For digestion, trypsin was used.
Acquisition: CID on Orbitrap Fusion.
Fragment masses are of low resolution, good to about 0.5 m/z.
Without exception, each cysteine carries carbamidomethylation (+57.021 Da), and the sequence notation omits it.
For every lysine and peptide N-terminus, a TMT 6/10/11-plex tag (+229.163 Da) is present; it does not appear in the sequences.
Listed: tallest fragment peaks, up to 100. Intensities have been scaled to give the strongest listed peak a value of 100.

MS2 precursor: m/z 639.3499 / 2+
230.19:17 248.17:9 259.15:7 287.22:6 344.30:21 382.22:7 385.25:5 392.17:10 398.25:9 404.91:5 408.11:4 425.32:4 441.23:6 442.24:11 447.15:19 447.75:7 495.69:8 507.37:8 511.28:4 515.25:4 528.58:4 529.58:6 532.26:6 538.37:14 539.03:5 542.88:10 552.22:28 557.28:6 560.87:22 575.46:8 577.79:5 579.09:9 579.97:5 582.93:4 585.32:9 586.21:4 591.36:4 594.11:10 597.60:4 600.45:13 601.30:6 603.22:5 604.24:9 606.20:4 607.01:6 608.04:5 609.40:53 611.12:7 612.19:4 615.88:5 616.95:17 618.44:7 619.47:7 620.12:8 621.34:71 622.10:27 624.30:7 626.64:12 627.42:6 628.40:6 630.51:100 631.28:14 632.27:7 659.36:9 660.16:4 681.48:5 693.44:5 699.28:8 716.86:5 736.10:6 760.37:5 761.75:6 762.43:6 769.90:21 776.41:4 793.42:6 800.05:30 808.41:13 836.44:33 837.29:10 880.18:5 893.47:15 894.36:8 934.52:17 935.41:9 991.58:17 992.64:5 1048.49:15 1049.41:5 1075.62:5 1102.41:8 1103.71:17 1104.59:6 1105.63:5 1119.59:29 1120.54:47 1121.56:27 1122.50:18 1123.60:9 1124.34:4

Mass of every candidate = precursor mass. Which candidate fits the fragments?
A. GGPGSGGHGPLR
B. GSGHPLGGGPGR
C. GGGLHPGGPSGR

A fits best.

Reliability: high
Fragment annotation: 259.15 a1; 287.22 b1; 344.30 b2; 385.25 y3; 425.32 y4-17; 441.23 b3; 442.24 y4; 557.28 a5; 585.32 b5; 586.21 b5+i; 624.30 b6-18; 630.51 parent-18^2; 681.48 b7-18; 693.44 y7; 699.28 b7; 762.43 y8-18; 836.44 b8; 837.29 b8+i; 893.47 b9; 894.36 b9+i; 934.52 y10; 935.41 y10+i; 991.58 y11; 992.64 y11+i; 1075.62 a11; 1103.71 b11; 1104.59 b11+i